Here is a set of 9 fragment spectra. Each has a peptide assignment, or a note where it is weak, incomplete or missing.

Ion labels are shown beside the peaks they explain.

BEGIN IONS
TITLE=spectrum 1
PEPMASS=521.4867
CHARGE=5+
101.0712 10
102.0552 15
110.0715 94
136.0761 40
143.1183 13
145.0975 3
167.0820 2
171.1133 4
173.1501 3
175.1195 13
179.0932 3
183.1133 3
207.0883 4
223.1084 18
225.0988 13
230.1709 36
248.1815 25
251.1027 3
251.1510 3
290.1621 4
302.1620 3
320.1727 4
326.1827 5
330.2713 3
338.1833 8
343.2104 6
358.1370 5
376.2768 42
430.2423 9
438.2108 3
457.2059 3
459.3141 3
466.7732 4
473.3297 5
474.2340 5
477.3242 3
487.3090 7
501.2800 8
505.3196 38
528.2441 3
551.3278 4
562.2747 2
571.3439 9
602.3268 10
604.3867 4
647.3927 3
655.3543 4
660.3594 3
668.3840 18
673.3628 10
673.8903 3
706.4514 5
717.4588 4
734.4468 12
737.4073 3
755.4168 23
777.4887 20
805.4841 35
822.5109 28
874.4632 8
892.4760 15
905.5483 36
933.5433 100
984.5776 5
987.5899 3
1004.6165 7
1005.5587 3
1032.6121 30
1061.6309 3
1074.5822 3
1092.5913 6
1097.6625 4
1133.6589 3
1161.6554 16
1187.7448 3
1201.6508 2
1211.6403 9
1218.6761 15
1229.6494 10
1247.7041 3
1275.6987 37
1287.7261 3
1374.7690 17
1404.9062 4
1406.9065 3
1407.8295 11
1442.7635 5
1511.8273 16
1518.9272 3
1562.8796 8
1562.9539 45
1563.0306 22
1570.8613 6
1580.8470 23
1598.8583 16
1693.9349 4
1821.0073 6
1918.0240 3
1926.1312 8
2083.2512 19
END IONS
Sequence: no reliable match

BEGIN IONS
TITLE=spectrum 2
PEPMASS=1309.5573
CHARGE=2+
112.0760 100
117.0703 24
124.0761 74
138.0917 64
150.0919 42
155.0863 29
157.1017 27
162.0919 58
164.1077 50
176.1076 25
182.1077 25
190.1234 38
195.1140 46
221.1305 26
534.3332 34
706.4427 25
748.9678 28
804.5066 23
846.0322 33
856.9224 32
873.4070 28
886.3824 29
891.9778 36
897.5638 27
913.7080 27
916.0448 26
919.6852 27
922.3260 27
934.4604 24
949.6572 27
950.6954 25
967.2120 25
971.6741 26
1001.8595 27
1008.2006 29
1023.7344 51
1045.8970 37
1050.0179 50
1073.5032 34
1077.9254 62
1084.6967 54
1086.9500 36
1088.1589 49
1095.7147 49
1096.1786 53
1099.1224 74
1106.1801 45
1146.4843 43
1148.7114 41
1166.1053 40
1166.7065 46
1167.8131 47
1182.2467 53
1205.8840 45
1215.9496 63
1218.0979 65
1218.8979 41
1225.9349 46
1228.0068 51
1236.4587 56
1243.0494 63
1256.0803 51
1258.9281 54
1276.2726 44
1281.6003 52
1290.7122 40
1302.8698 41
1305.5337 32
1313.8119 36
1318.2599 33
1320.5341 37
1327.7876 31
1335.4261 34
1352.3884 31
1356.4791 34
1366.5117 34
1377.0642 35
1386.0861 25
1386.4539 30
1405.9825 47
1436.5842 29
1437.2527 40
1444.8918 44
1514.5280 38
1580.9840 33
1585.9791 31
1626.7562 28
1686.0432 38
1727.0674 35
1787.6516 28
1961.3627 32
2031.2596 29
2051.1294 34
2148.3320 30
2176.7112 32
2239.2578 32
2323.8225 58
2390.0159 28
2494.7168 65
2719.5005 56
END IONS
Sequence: unidentified

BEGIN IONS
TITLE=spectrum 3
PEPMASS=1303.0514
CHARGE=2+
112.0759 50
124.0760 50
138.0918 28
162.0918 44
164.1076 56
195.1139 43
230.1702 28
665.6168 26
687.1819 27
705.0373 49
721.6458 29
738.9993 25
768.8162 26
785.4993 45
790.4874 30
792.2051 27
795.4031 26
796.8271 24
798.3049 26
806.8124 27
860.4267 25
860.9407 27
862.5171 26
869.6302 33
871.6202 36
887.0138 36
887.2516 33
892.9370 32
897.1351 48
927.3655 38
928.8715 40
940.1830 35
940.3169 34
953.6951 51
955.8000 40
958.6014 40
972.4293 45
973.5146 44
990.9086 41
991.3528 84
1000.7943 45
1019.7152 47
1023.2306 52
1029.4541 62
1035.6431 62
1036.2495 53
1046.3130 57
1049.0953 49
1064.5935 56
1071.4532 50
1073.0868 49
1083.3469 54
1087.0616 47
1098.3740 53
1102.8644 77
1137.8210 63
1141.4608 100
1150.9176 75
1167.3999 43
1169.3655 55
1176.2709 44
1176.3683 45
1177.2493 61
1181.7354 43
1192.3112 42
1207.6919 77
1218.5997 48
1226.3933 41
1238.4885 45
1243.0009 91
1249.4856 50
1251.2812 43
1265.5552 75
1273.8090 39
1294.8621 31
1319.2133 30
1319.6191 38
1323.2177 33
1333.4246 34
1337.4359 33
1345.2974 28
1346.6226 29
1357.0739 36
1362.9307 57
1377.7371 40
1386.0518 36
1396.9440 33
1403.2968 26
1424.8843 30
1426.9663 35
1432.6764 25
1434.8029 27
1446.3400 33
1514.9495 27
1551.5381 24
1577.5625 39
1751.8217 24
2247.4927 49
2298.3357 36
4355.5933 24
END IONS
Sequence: not identified

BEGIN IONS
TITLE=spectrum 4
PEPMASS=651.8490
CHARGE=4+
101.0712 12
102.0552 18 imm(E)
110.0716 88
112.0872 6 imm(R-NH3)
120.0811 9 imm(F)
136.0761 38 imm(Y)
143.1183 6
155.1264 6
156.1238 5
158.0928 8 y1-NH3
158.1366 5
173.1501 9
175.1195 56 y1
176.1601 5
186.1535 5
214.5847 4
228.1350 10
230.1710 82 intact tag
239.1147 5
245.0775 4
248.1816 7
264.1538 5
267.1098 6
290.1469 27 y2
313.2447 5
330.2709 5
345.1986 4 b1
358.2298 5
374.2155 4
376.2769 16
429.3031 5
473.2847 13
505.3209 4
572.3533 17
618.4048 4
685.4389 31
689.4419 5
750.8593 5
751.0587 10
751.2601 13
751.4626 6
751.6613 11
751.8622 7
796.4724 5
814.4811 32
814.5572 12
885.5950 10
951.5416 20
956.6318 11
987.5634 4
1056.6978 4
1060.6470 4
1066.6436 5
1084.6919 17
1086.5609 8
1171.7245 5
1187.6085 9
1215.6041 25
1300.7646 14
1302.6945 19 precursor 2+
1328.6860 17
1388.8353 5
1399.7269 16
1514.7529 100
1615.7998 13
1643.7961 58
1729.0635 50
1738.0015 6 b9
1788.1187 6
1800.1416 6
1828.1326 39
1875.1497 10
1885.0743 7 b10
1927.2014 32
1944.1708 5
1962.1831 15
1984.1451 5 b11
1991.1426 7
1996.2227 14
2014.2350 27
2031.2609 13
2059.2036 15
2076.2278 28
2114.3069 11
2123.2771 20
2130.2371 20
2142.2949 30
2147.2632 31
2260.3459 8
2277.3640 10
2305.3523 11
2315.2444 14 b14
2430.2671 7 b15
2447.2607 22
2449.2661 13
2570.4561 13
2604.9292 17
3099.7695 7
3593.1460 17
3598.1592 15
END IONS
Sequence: [TMT6plex]-DK[TMT6plex]LSGEYEK[TMT6plex]FVSEDDR, probability 25% or something else, probability 75%

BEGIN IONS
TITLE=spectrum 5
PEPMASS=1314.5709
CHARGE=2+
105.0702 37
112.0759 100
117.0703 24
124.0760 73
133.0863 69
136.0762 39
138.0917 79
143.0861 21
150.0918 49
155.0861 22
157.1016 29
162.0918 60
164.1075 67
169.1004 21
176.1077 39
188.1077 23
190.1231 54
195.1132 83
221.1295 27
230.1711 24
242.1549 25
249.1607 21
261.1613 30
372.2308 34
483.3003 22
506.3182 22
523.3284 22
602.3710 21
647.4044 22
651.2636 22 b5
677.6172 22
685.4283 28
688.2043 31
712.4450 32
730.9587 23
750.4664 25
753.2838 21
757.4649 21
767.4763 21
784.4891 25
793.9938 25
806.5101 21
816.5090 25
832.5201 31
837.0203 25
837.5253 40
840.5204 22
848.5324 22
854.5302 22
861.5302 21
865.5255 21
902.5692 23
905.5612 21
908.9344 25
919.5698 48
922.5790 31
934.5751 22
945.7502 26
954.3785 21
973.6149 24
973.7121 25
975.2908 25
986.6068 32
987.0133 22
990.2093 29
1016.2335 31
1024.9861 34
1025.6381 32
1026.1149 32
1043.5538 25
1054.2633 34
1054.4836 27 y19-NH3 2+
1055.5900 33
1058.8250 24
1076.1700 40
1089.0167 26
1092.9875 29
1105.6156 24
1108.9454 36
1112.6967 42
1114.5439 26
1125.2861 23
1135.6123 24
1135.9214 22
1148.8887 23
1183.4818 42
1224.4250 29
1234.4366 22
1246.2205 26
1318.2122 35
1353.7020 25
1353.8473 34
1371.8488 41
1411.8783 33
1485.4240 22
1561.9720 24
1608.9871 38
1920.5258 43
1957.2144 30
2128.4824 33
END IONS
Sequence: [Acetyl]-MMAQFPTAM[Oxidation]NGGPNMWAITSEER, probability 40% or [Acetyl]-MMAQFPTAMNGGPNM[Oxidation]WAITSEER, probability 20% or something else, probability 40%
The fragments leave the site open.

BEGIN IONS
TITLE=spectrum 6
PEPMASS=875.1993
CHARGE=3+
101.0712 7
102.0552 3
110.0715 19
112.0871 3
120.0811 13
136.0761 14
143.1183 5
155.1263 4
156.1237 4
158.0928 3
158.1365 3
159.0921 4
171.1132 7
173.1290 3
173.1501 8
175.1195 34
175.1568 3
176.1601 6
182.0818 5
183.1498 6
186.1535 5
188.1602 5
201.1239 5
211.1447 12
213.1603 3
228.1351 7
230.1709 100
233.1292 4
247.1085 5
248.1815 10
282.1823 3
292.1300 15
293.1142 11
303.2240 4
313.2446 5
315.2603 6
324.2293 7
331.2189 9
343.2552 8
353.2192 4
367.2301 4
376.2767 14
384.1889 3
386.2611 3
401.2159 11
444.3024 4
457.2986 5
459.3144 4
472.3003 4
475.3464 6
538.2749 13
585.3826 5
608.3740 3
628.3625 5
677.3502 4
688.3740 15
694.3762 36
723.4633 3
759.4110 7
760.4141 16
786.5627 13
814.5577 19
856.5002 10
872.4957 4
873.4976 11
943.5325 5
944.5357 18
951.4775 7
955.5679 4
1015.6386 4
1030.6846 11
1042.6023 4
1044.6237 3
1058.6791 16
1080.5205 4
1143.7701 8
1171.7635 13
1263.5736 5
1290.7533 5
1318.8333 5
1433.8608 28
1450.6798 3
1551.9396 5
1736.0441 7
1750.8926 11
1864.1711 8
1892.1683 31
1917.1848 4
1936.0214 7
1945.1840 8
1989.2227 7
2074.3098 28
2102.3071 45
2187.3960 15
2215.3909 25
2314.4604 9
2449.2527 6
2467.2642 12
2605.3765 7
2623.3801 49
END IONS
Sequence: unidentified

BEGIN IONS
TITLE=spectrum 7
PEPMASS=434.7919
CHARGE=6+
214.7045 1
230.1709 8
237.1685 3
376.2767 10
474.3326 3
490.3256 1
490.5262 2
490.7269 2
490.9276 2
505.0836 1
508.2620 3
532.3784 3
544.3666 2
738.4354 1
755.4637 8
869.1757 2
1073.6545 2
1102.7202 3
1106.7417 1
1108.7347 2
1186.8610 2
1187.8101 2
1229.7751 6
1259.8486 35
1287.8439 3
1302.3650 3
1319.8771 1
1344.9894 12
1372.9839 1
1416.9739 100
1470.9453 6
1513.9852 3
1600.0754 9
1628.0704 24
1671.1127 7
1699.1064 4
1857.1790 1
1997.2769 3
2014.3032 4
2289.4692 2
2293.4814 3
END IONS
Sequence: no peptide assigned

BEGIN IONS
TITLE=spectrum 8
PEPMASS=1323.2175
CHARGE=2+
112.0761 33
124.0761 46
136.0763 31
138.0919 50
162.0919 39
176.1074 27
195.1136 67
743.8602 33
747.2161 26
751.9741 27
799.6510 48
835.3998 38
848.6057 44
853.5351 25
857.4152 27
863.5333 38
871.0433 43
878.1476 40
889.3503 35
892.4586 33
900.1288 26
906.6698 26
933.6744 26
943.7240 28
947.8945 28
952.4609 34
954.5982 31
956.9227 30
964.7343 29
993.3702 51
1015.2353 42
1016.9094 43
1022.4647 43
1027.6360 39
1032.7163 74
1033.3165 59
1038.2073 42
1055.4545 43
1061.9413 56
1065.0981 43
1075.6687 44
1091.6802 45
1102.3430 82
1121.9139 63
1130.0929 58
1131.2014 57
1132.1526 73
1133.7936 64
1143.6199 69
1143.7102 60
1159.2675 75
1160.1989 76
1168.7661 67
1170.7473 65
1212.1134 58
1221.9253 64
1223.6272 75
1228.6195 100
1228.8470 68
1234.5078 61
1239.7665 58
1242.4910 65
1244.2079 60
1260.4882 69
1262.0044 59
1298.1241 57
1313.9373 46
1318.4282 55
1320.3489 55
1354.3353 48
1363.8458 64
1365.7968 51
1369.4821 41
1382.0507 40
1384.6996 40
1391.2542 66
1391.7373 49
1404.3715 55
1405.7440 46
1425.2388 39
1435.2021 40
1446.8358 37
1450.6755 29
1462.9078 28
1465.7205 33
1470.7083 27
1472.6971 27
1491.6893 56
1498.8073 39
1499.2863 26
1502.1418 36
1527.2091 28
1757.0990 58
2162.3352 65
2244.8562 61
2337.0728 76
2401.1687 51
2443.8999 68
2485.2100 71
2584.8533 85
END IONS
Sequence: no reliable match

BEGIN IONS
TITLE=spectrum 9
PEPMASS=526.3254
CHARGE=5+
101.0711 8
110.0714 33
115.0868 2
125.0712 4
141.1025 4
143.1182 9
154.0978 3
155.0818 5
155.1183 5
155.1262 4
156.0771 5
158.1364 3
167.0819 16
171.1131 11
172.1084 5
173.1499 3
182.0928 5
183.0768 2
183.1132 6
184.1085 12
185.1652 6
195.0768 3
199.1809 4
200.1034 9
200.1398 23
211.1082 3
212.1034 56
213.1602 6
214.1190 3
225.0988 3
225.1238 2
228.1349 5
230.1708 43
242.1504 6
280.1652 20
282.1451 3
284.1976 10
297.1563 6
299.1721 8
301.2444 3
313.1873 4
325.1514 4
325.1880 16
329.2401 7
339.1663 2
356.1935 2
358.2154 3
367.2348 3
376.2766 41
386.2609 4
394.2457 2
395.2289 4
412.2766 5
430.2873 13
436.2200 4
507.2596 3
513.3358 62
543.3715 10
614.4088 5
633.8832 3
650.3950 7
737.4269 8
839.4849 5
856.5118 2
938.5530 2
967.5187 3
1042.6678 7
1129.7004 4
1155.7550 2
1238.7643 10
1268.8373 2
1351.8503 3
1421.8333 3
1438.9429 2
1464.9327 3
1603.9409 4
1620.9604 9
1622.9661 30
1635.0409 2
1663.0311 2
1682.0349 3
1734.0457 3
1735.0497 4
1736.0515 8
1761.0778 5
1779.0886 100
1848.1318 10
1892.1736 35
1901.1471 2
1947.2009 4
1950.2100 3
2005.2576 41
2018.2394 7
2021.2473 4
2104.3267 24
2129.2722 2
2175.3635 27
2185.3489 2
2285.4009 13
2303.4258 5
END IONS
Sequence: unassigned

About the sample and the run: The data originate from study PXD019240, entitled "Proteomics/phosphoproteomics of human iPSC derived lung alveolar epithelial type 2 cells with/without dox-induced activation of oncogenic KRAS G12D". Organism of origin: Homo sapiens. Digestion of the proteins employed trypsin. Which instrument? Q Exactive HF-X. Fragments with a clear isotope pattern were recalculated as singly charged ions.